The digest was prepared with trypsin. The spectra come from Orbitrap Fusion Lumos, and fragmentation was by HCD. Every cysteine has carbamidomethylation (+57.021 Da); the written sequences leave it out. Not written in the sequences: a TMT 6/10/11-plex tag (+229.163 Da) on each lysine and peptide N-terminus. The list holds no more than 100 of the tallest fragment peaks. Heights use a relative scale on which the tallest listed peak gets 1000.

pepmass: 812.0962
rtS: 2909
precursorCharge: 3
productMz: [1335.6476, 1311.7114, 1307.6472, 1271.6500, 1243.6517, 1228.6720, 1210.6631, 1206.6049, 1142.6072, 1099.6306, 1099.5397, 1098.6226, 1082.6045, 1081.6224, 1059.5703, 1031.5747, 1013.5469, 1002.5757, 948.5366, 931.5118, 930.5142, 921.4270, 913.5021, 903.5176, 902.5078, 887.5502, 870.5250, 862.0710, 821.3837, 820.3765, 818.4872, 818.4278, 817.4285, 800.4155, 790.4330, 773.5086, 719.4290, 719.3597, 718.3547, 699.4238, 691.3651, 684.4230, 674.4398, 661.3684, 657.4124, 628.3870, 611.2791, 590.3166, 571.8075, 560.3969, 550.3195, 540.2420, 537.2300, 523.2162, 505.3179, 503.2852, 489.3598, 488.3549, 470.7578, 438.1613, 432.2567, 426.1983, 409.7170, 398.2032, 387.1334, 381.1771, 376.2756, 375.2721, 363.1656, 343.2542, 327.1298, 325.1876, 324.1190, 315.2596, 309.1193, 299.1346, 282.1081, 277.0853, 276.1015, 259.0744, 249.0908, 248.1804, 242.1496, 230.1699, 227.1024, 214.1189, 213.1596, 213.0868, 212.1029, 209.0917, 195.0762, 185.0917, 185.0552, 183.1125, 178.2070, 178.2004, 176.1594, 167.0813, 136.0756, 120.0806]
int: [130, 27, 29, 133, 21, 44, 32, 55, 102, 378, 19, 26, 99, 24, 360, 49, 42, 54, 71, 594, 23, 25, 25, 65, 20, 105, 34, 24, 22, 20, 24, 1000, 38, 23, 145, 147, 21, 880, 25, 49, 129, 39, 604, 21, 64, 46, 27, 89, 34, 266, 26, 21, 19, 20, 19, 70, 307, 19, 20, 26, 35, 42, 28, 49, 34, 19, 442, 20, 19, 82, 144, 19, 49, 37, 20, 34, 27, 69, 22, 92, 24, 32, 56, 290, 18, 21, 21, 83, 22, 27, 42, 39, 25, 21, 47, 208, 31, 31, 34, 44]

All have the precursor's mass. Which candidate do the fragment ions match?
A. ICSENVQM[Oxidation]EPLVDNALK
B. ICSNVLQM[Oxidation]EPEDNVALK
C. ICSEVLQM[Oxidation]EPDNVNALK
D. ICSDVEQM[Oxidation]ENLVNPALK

ICSEVLQM[Oxidation]EPDNVNALK, labeled C. b and y ions matched to peaks: 8 for A, 8 for B, 19 for C and 6 for D.

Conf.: 0.99
Fragment assignments: 376.2756 = y1 +K, 489.3598 = y2 +L, 560.3969 = y3 +A, 674.4398 = y4 +N, 773.5086 = y5 +V, 887.5502 = y6 +N, 1002.5757 = y7 +D, 1099.6306 = y8 +P, 550.3195 = y8 2+, 1228.6720 = y9 +E, 343.2542 = b1 +I, 503.2852 = b2 +C, 590.3166 = b3 +S, 719.3597 = b4 +E, 818.4278 = b5 +V, 931.5118 = b6 +L, 1059.5703 = b7 +Q, 1206.6049 = b8 +M[Oxidation], 1335.6476 = b9 +E, 657.4124 = y4-NH3, 870.5250 = y6-NH3, 1081.6224 = y8-H2O, 1082.6045 = y8-NH3, 1210.6631 = y9-H2O, 1311.7114 = y10-CH4SO, 800.4155 = b5-H2O, 913.5021 = b6-H2O, 1142.6072 = b8-CH4SO, 1271.6500 = b9-CH4SO, 315.2596 = a1, 691.3651 = a4, 790.4330 = a5, 903.5176 = a6, 1031.5747 = a7, 1307.6472 = a9, 185.0917 = internal-PD-CO, 209.0917 = internal-EP-H2O, 213.0868 = internal-PD, 213.1596 = internal-VL, 214.1189 = internal-NV, 227.1024 = internal-EP, 242.1496 = internal-LQ, 249.0908 = internal-M[Oxidation]E-CO, 259.0744 = internal-M[Oxidation]E-H2O, 276.1015 = internal-QM[Oxidation], 277.0853 = internal-M[Oxidation]E, 327.1298 = internal-PDN, 426.1983 = internal-PDNV, 540.2420 = internal-PDNVN, 611.2791 = internal-PDNVNA, 230.1699 = tag ion